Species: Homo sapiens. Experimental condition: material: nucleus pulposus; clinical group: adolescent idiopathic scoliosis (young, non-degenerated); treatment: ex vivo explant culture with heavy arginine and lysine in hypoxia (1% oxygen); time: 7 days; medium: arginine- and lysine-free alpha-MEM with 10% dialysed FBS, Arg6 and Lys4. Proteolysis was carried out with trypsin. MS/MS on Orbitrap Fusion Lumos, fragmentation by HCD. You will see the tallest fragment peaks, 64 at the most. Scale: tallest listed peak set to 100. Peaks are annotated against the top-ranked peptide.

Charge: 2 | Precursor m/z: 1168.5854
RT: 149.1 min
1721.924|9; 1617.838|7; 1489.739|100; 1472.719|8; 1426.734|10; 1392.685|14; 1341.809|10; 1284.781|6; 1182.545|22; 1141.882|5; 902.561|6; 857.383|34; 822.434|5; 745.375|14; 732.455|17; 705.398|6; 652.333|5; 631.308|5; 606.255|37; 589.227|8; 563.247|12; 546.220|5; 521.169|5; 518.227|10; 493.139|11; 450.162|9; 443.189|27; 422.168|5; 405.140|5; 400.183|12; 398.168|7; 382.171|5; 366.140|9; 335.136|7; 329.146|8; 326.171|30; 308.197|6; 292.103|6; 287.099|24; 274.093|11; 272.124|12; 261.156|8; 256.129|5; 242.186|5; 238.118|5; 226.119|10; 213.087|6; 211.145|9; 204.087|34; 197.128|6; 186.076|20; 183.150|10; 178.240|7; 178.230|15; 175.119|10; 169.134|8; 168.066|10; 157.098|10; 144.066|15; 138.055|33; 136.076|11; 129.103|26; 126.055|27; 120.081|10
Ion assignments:
175.119 y(1)
857.383 y(6)
1182.545 y(9)
1392.685 y(11)
1489.739 y(12)
745.375 y(12)++
1617.838 y(13)
157.098 b(1)
272.124 b(2)
329.146 b(3)
443.189 b(4)
606.255 b(5)
1472.719 y(12)-NH3
589.227 b(5)-NH3
129.103 a(1)
183.150 int. PI-CO
211.145 int. PI
242.186 int. LK
287.099 int. DGN
308.197 int. PPI
326.171 int. PLD
335.136 int. GNY
450.162 int. DGNY
120.081 imm(F)
136.076 imm(Y)
Call: (+43.01)-LDGNYLKPPIPLDLMMC(+57.02)FR
Probability correct: 90%
Modifications: carbamylation on the N-terminus and carbamidomethylation on C17
Calculated mass: 2335.1527 Da
Precursor mass error: +1.5 ppm
Share of listed intensity explained: 54%
Cleavages seen: 11 of 18
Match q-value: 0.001
Stretches of unproven order: P9-I10, P11-D13, L14-F18